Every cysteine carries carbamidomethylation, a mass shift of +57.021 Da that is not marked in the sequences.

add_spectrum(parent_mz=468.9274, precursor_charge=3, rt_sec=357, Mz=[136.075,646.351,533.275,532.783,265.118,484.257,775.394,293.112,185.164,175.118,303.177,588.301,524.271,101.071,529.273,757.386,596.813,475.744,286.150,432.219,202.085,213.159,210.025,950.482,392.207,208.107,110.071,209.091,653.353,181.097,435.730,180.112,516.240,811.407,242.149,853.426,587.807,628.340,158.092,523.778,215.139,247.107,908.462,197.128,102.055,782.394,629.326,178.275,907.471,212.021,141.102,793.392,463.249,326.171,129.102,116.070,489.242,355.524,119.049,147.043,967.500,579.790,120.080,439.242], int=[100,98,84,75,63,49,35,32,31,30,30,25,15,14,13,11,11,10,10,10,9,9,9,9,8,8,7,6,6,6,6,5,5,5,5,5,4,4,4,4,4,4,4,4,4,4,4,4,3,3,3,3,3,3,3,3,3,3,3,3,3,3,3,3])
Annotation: 175.118: y1, 432.219: y3, 529.273: y4, 435.730: y7 2+, 967.500: y8, 484.257: y8 2+, 532.783: y9 2+, 355.524: y9 3+, 596.813: y10 2+, 653.353: y11 2+, 213.159: b2, 158.092: y1-NH3, 286.150: y2-H2O, 782.394: y6-NH3, 853.426: y7-NH3, 950.482: y8-NH3, 475.744: y8-NH3 2+, 523.778: y9-H2O 2+, 524.271: y9-NH3 2+, 587.807: y10-H2O 2+, 588.301: y10-NH3 2+, 185.164: a2, 463.249: prec-NH3 3+, 439.242: int(PANR), 101.071: immonium Q, 102.055: immonium E
Top candidate: VLQPPANRPQER - 98%
PTMs: none | Elemental formula: C60H101N21O18 | Theoretical neutral mass: 1403.7633 Da | Matched intensity: 38% | From protein: Transforming growth factor-beta-induced protein ig-h3 (TGFBI, Q15582) | Location: 631-642 | Organism: Homo sapiens | Stretches of unproven order: A6-R8, Q10-E11

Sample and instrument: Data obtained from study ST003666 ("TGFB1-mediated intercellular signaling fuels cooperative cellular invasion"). The sample originates from Homo sapiens. The sample: material: conditioned medium; strain: follower subpopulation. Proteins were proteolysed with trypsin. Instrument: Thermo Orbitrap Fusion Lumos Tribrid (fragmentation by HCD).